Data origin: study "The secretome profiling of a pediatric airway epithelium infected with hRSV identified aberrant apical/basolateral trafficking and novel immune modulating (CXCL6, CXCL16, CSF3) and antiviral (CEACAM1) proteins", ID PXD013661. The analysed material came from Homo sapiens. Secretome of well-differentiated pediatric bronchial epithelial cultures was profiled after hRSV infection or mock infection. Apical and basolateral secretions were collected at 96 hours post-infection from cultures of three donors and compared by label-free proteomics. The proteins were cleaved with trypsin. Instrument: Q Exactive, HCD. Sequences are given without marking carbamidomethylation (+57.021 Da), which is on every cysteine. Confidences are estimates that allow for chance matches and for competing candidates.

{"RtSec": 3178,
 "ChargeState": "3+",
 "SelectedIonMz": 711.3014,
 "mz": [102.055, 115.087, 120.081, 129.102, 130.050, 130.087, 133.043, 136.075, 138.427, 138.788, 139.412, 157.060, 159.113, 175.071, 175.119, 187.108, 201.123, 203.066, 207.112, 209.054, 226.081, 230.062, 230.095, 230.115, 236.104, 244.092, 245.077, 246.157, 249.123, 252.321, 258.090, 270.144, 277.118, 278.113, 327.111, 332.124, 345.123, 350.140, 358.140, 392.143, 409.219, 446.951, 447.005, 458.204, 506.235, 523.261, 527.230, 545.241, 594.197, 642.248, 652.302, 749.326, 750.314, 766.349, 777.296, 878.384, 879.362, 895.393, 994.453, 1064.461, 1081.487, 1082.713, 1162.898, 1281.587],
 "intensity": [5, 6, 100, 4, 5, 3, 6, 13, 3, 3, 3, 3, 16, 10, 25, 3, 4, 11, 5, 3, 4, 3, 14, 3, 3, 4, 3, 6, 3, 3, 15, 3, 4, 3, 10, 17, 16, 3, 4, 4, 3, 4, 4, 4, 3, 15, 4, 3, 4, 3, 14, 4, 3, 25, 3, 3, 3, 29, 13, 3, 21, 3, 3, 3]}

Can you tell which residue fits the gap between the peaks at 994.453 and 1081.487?
The gap comes to 87.034. The residue that fits is serine (S), residue mass 87.032.

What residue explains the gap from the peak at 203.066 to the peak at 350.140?
They sit 147.074 apart, and that matches phenylalanine (F) (residue mass 147.068).

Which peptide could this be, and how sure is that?
N[+0.9840]SFEDPCSLSVENENYAR (prob. 98%)

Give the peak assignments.
102.055: Imm-E, 120.081: Imm-F, 133.043: Imm-C(cam), 136.075: Imm-Y, 159.113: int SV-CO, 175.071: a2, 175.119: y1, 187.108: int SV, 201.123: int SL, 203.066: b2, 226.081: int EN-H2O, 230.095: int PC-CO, 244.092: int EN, 245.077: int ED, 246.157: y2, 249.123: int FE-CO, 258.090: int PC, 277.118: int FE, 278.113: int NY, 327.111: int PCS-H2O, 332.124: b3-H2O, 345.123: int PCS, 350.140: b3, 392.143: int FED, 409.219: y3, 458.204: int PCSL, 506.235: y4-NH3, 523.261: y4, 545.241: int PCSLS, 594.197: b5, 652.302: y5, 749.326: y6-NH3, 766.349: y6, 895.393: y7, 994.453: y8, 1064.461: y9-NH3, 1081.487: y9, 1281.587: y11

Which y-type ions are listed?
y1, y2, y3, y4, y5, y6, y7, y8, y9 and y11.